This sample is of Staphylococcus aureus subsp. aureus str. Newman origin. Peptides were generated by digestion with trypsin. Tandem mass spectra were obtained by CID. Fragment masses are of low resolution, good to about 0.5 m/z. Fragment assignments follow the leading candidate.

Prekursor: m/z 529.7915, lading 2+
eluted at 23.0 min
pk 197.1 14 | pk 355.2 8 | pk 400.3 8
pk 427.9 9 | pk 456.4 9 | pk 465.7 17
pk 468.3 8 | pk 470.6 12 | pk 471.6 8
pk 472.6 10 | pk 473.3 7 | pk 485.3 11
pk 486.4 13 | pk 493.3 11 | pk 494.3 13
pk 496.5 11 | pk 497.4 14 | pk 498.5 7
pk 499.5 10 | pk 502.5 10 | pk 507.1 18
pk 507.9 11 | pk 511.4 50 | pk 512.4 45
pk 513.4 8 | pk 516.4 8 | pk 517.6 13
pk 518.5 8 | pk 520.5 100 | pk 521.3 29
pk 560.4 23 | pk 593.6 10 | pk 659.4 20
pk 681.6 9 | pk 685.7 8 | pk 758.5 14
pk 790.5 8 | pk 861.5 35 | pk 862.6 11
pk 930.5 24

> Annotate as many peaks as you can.
400.3: b4
465.7: y8(2+)
520.5: prec-18(2+)
560.4: y4
659.4: y5
758.5: y6
930.5: y8

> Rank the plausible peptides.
{"KGDVVTHFR": "confident, 98%"}

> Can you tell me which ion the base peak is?
That's prec-18(2+) at m/z 520.5, in other words the whole peptide after loss of water.